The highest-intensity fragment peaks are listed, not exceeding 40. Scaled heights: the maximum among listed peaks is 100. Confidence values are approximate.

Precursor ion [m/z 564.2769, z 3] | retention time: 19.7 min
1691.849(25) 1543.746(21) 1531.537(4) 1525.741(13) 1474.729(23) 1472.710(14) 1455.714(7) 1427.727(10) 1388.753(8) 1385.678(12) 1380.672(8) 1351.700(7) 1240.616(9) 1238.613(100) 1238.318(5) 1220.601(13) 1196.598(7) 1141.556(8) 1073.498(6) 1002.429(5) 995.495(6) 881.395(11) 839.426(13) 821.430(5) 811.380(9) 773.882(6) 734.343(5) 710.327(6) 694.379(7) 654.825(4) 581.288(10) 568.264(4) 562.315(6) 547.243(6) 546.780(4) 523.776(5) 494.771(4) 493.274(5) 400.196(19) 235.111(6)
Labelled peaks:
| m/z | ion |
|---|---|
| 400.196 | y3 |
| 710.327 | y5 |
| 811.380 | y6 |
| 1141.556 | y9 |
| 1238.613 | y10 |
| 1385.678 | y11 |
| 1472.710 | y12 |
| 1543.746 | y13 |
| 1525.741 | b13 |
| 1220.601 | y10-H2O |
| 734.343 | b7-H2O |
Leading candidate: FASFPTTKTYFPHF
Reliability: 0.99
Other contenders: none
Elemental formula: C85H111N17O20
Calculated mass: 1689.8191 Da
Precursor mass error: -6.1 ppm
Observed mass: 1689.809 Da

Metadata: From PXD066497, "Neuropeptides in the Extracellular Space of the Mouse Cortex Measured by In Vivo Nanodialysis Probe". Sample organism: Mus musculus. Neuropeptides in the extracellular space of mouse primary somatosensory cortex were sampled in vivo with a membrane-free silicon nanodialysis probe and analysed by LC-MS (DDA-PASEF discovery, PRM-PASEF targeted). Somatosensory cortex tissue extracts were analysed by DDA to build a spectral library and to compare peptides with local mRNA expression. No protease was added before measurement. Recorded on timsTOF Pro.